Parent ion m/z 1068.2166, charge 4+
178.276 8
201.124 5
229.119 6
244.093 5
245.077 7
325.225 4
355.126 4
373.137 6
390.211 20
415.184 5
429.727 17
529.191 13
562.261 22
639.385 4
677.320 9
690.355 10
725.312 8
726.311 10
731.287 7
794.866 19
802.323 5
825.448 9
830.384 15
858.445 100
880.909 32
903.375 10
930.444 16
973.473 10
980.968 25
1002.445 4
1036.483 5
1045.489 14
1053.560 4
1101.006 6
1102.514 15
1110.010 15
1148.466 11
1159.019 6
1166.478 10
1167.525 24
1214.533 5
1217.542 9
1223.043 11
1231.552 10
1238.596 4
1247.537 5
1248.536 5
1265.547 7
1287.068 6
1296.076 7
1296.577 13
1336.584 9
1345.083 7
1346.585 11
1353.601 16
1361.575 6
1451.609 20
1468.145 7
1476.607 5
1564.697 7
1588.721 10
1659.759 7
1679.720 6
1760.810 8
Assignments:
390.211 y3
562.261 y5
690.355 y6
858.445 y8
429.727 y8^2
973.473 y9
1102.514 y10
1217.542 y11
1346.585 y12
1588.721 y15
794.866 y15^2
1659.759 y16
830.384 y16^2
1760.810 y17
880.909 y17^2
930.444 y18^2
980.968 y19^2
1045.489 y20^2
1110.010 y21^2
1167.525 y22^2
1231.552 y23^2
1296.076 y24^2
1002.445 y28^3
1166.478 b11
1265.547 b12
1336.584 b13
1451.609 b14
726.311 b14^2
1564.697 b15
1679.720 b16
1036.483 y20-H2O^2
1101.006 y21-H2O^2
1159.019 y22-NH3^2
1223.043 y23-NH3^2
1287.068 y24-H2O^2
1345.083 y25-NH3^2
529.191 b5-H3PO4
725.312 b7-H3PO4
1148.466 b11-H2O
1247.537 b12-H2O
1238.596 b13-H3PO4
677.320 b14-H3PO4^2
1361.575 b26-NH3^2
201.124 int TV
229.119 int DL
244.093 int EN
245.077 int DE
325.225 int PVK
355.126 int DEQ-H2O
373.137 int DEQ
415.184 int ADLD
1248.536 b12-H2O iso1
1296.577 y24^2 iso1
Interpretation: DSENT[+79.9663]PVKGGTVADLDEQDEETVTAGGKEDEDPAKGDQSR (leaning) or DS[+79.9663]ENTPVKGGTVADLDEQDEETVTAGGKEDEDPAKGDQSR (doubtful)

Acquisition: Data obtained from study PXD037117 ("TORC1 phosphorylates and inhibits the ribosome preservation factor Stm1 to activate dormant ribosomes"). The study covers Saccharomyces cerevisiae and Homo sapiens. Recorded for this sample: extract: phosphopeptides (Fe(III)-IMAC enrichment). Note that the instrument was Orbitrap Fusion Lumos.